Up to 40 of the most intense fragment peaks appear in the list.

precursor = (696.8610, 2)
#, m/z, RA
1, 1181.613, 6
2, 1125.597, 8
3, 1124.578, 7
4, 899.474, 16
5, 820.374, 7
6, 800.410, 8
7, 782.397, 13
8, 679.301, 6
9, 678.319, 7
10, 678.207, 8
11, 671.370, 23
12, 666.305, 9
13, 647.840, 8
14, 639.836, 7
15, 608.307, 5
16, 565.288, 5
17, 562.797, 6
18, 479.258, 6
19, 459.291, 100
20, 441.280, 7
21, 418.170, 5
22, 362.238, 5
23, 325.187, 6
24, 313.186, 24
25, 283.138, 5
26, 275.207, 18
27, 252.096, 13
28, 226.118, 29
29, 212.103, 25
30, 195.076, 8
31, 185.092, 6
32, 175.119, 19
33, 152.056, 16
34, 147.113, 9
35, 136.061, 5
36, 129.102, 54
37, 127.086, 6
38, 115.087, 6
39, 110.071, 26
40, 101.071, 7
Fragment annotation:
ion	m/z
y1 +K	147.113
y2 +K	275.207
y3 +S	362.238
y4 +P	459.291
y6 +PD	671.370
y7 +E	800.410
y8 +V	899.474
y10 +PQ	1124.578
y10²⁺	562.797
y11 +G	1181.613
y12²⁺ +P	639.836
b2 +NP	212.103
y1-H2O	129.102
y4-H2O	441.280
y7-H2O	782.397
b2-NH3	195.076
b3-NH3	252.096
int(PS)	185.092
int(PQ)	226.118
int(GPQ)	283.138
int(PSK)	313.186
int(PQV)	325.187
int(PGPQV)	479.258
int(PQVEPD)	666.305
imm Q	101.071
Hits: {"NPGPQVEPDPSKK": 0.99}
Chemical formula: C60H97N17O21
Precursor mass error: +2.1 ppm
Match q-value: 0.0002
Protein: NADH:ubiquinone reductase (non-electrogenic) (nde-2, Q7S2Y9)
Position in protein: 101-113
Neutral mass: 1391.707 Da
Stretches of unproven order: P4-Q5, P8-D9

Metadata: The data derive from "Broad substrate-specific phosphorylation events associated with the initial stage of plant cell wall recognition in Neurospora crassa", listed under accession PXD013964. This sample is of Neurospora crassa origin. Sample details: strain: FGSC 2489; genotype: wild type; medium: Vogel's salts, pre-grown on 2% sucrose; treatment: glucomannodextrins; dose: 2 mM; time: 2 minute. The protease here was trypsin. Recorded on Q Exactive.